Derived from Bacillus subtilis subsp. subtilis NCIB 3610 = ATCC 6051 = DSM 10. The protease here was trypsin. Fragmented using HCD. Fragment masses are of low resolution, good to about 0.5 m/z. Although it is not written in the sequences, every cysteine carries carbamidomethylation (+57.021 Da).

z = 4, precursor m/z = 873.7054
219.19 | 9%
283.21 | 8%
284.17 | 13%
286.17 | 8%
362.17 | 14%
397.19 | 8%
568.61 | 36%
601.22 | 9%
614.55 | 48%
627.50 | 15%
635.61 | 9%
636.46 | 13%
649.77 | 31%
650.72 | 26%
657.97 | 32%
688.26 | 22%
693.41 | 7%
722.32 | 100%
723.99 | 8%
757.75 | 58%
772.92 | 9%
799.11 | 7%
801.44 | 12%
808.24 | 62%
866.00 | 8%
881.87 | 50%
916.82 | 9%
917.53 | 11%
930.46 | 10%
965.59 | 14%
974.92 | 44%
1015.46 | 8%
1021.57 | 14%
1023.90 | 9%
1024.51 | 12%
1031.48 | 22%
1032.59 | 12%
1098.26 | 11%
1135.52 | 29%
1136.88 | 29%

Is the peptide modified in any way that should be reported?
No, nothing to report.

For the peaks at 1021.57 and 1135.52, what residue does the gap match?
The spacing comes out at 113.95. That corresponds to asparagine (N), residue mass 114.04.

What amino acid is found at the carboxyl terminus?
Lysine [K].

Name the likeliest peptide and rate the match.
AVLLIHDMQNYFVDAFTAGASPVTELSANIRK (confident, 99%)

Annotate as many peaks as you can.
y14^2+ at 722.32; y16^2+ at 808.24; y17^2+ at 881.87; y11^2+ at 614.55; y19^2+ at 974.92; b10^2+ at 568.61; y12^2+ at 657.97; b11^2+ at 649.77; b10 at 1135.52; y6 at 688.26; y9 at 1031.48; y19-H2O^2+ at 965.59; b9 at 1021.57; b3 at 284.17; y9 13C at 1032.59; y7 at 801.44; y20^2+ at 1024.51; y8 at 930.46; b13^2+ at 772.92; y18^2+ at 916.82; y5 at 601.22; b4 at 397.19; b15^2+ at 866.00; y2-NH3 at 286.17; y16-H2O^2+ at 799.11; y13^2+ at 693.41

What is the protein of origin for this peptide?
Isochorismatase (dhbB, P45743), residues 31 to 62.

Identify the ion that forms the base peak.
The m/z 722.32 peak is y14^2+, meaning the last 14 residues (GASPVTELSANIRK), charge 2+.